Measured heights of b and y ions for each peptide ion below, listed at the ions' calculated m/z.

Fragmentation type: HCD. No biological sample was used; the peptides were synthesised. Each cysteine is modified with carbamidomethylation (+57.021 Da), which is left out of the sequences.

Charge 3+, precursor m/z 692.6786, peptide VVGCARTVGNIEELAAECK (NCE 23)
	147.113:18 <y1+>
	199.144:209 <b2+>
	256.166:19 <b3+>
	307.143:49 <y2+>
	346.176:11 <y6++>
	410.697:5 <y7++>
	416.196:5 <b4+>
	422.229:20 <b8++>
	436.186:62 <y3+>
	475.218:22 <y8++>
	487.233:4 <b5+>
	507.223:145 <y4+>
	507.761:129 <b10++>
	531.760:25 <y9++>
	564.303:138 <b11++>
	578.260:220 <y5+>
	588.782:5 <y10++>
	617.293:12 <y11++>
	628.824:126 <b12++>
	691.344:119 <y6+>
	693.346:504 <b13++>
	717.351:4 <y13++>
	744.382:15 <b7+>
	749.888:76 <b14++>
	785.406:57 <b15++>
	795.401:12 <y14++>
	820.387:175 <y7+>
	820.925:28 <b16++>
	830.920:54 <y15++>
	843.451:36 <b8+>
	885.446:16 <b17++>
	900.472:28 <b9+>
	910.935:35 <y16++>
	939.446:999 <y17++>
	949.430:240 <y8+>
	965.461:5 <b18++>
	988.980:89 <y18++>
	1014.515:90 <b10+>
	1062.514:19 <y9+>
	1127.599:40 <b11+>
	1233.578:23 <y11+>
	1256.642:12 <b12+>
	1385.684:11 <b13+>

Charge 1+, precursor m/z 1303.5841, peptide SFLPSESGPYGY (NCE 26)
	182.081:1 <y1+>
	235.108:15 <b2+>
	348.192:22 <b3+>
	402.166:10 <y3+>
	445.245:13 <b4+>
	499.219:165 <y4+>
	532.277:5 <b5+>
	556.240:172 <y5+>
	643.272:157 <y6+>
	661.319:40 <b6+>
	748.351:50 <b7+>
	772.315:49 <y7+>
	805.373:76 <b8+>
	859.347:13 <y8+>
	902.425:14 <b9+>
	956.400:999 <y9+>
	1065.489:72 <b10+>
	1069.484:164 <y10+>
	1122.510:69 <b11+>
	1216.552:3 <y11+>

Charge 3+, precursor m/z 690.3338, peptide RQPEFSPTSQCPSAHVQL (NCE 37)
	132.102:77 <y1+>
	256.135:34 <b4++>
	260.160:37 <y2+>
	285.167:209 <b2+>
	359.229:23 <y3+>
	373.185:90 <b6++>
	376.208:37 <y7++>
	421.711:40 <b7++>
	496.288:161 <y4+>
	511.262:271 <b4+>
	567.325:37 <y5+>
	658.331:336 <b5+>
	745.363:999 <b6+>
	751.410:519 <y7+>
	911.440:99 <y8+>
	943.463:173 <b8+>
	1030.495:89 <b9+>
	1126.531:33 <y10+>
	1158.554:111 <b10+>

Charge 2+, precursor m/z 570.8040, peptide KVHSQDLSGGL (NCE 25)
	132.102:290 <y1+>
	189.123:378 <y2+>
	228.171:95 <b2+>
	246.145:302 <y3+>
	333.177:366 <y4+>
	348.177:20 <b6++>
	365.230:417 <b3+>
	404.719:112 <b7++>
	446.261:106 <y5+>
	448.235:366 <b8++>
	452.262:72 <b4+>
	476.746:407 <b9++>
	505.257:999 <b10++>
	561.288:120 <y6+>
	580.320:106 <b5+>
	689.346:55 <y7+>
	695.347:127 <b6+>
	776.378:174 <y8+>
	808.431:369 <b7+>
	895.463:318 <b8+>
	913.437:126 <y9+>
	952.485:173 <b9+>
	1009.506:181 <b10+>
	1012.506:16 <y10+>

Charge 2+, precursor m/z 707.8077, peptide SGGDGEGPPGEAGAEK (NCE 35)
	145.061:115 <b2+>
	147.113:82 <y1+>
	202.082:147 <b3+>
	276.155:63 <y2+>
	317.109:245 <b4+>
	347.193:55 <y3+>
	374.131:107 <b5+>
	379.688:18 <y8++>
	404.214:176 <y4+>
	428.214:178 <y9++>
	456.725:34 <y10++>
	475.251:164 <y5+>
	503.173:81 <b6+>
	560.195:62 <b7+>
	604.294:50 <y6+>
	661.315:142 <y7+>
	758.368:387 <y8+>
	855.421:779 <y9+>
	912.442:999 <y10+>
	1041.485:118 <y11+>
	1098.506:125 <y12+>

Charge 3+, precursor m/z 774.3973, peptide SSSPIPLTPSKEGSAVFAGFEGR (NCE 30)
	175.071:26 <b2+>
	175.119:22 <y1+>
	232.140:46 <y2+>
	262.103:20 <b3+>
	359.156:122 <b4+>
	361.183:15 <y3+>
	392.193:34 <y7++>
	472.240:117 <b5+>
	508.251:28 <y4+>
	565.273:234 <y5+>
	569.293:11 <b6+>
	636.310:202 <y6+>
	641.338:11 <b13++>
	677.841:26 <y13++>
	682.377:20 <b7+>
	720.372:18 <b15++>
	721.357:26 <y14++>
	769.884:322 <y15++>
	783.378:328 <y7+>
	820.407:191 <y16++>
	876.949:27 <y17++>
	882.447:85 <y8+>
	925.476:999 <y18++>
	953.484:39 <y9+>
	982.018:39 <y19++>
	1030.544:91 <y20++>
	1040.516:27 <y10+>
	1074.036:20 <b22++>
	1074.060:20 <y21++>
	1097.537:58 <y11+>
	1226.580:43 <y12+>
	1538.760:57 <y15+>

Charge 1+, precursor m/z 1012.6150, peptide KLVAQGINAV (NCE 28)
	412.292:140 <b4+>
	540.350:387 <b5+>
	597.372:165 <b6+>
	601.330:249 <y6+>
	672.367:205 <y7+>
	710.456:999 <b7+>
	824.499:440 <b8+>
	895.536:843 <b9+>

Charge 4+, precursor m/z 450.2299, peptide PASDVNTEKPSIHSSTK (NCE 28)
	147.113:173 <y1+>
	169.097:449 <b2+>
	248.160:65 <y2+>
	256.129:67 <b3+>
	280.145:366 <y5++>
	328.854:40 <y9+++>
	335.193:92 <y3+>
	371.156:498 <b4+>
	380.203:43 <y7++>
	405.551:125 <y11+++>
	422.225:640 <y4+>
	428.730:999 <y8++>
	443.565:117 <y12+++>
	459.565:181 <b13+++>
	470.225:365 <b5+>
	476.588:298 <y13+++>
	488.576:100 <b14+++>
	492.777:374 <y9++>
	514.930:127 <y14+++>
	517.586:58 <b15+++>
	543.941:894 <y15+++>
	551.269:168 <b16+++>
	559.283:283 <y5+>
	563.772:108 <b11++>
	567.620:488 <y16+++>
	584.267:187 <b6+>
	607.822:510 <y11++>
	620.314:118 <b12++>
	664.844:814 <y12++>
	672.367:67 <y6+>
	685.315:55 <b7+>
	714.378:328 <y13++>
	759.400:82 <y7+>
	771.892:438 <y14++>
	814.358:108 <b8+>
	815.408:228 <y15++>
	856.452:490 <y8+>
	984.547:30 <y9+>
	1113.590:24 <y10+>

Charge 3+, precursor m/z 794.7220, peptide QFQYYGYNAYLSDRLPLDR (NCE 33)
	175.119:518 <y1+>
	276.134:224 <b2+>
	385.238:55 <y6++>
	404.193:122 <b3+>
	500.283:103 <y4+>
	624.341:41 <y10++>
	659.859:54 <y11++>
	716.881:128 <y12++>
	798.412:121 <y13++>
	826.923:999 <y14++>
	908.455:996 <y15++>
	989.987:759 <y16++>
	990.468:880 <b16++>
	1054.016:452 <y17++>

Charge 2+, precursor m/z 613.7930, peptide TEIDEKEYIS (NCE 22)
	106.050:105 <y1+>
	219.134:218 <y2+>
	231.098:996 <b2+>
	344.182:154 <b3+>
	382.197:21 <y3+>
	423.198:6 <b7++>
	459.209:54 <b4+>
	498.748:125 <y8++>
	504.730:279 <b8++>
	511.240:12 <y4+>
	561.272:226 <b9++>
	563.269:18 <y9++>
	588.251:91 <b5+>
	639.335:81 <y5+>
	716.346:26 <b6+>
	768.377:114 <y6+>
	845.389:128 <b7+>
	883.404:504 <y7+>
	996.488:831 <y8+>
	1008.452:999 <b8+>
	1121.536:158 <b9+>
	1125.531:19 <y9+>

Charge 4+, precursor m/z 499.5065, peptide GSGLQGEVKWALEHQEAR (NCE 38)
	145.061:404 <b2+>
	175.119:859 <y1+>
	246.156:672 <y2+>
	315.166:82 <b4+>
	320.662:663 <y5++>
	375.199:367 <y3+>
	385.183:137 <y6++>
	423.223:238 <y10+++>
	441.725:198 <y7++>
	477.244:274 <y8++>
	503.257:999 <y4+>
	518.267:110 <y13+++>
	570.283:569 <y9++>
	634.331:595 <y10++>
	640.316:953 <y5+>
	683.865:251 <y11++>
	748.386:104 <y12++>
	769.359:587 <y6+>
	776.897:454 <y13++>
	882.443:438 <y7+>
	953.480:687 <y8+>
	1139.559:537 <y9+>
	1267.654:145 <y10+>

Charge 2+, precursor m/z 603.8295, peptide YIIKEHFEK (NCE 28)
	147.113:229 <y1+>
	276.155:113 <y2+>
	277.155:486 <b2+>
	409.214:49 <y6++>
	423.224:125 <y3+>
	465.756:462 <y7++>
	466.255:150 <b7++>
	522.298:124 <y8++>
	530.777:107 <b8++>
	560.283:112 <y4+>
	647.376:71 <b5+>
	689.325:315 <y5+>
	817.420:460 <y6+>
	930.504:999 <y7+>
	931.504:398 <b7+>
	1043.588:80 <y8+>
	1060.546:137 <b8+>

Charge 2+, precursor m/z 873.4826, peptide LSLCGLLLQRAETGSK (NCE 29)
	147.113:473 <y1+>
	201.123:324 <b2+>
	234.145:322 <y2+>
	291.166:547 <y3+>
	314.207:74 <b3+>
	392.214:999 <y4+>
	474.238:121 <b4+>
	521.257:175 <y5+>
	531.260:209 <b5+>
	551.814:32 <y10++>
	592.294:178 <y6+>
	636.867:148 <y12++>
	644.344:236 <b6+>
	677.879:28 <b12++>
	716.882:860 <y13++>
	748.395:423 <y7+>
	757.428:189 <b7+>
	773.424:834 <y14++>
	800.430:43 <b15++>
	816.941:640 <y15++>
	870.512:80 <b8+>
	876.453:736 <y8+>
	989.537:998 <y9+>
	998.570:51 <b9+>
	1102.621:874 <y10+>
	1154.671:157 <b10+>
	1215.706:165 <y11+>
	1225.708:142 <b11+>
	1272.727:764 <y12+>
	1354.751:497 <b12+>
	1432.758:436 <y13+>
	1455.799:192 <b13+>
	1512.820:143 <b14+>
	1545.842:98 <y14+>
	1599.852:136 <b15+>

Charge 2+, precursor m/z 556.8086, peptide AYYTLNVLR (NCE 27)
	175.119:53 <y1+>
	235.108:428 <b2+>
	288.203:61 <y2+>
	307.703:5 <y5++>
	358.227:7 <y6++>
	387.271:42 <y3+>
	398.171:61 <b3+>
	439.758:141 <y7++>
	499.219:44 <b4+>
	501.314:274 <y4+>
	521.290:17 <y8++>
	612.303:5 <b5+>
	614.398:374 <y5+>
	715.446:678 <y6+>
	825.414:9 <b7+>
	878.509:999 <y7+>
	1041.573:13 <y8+>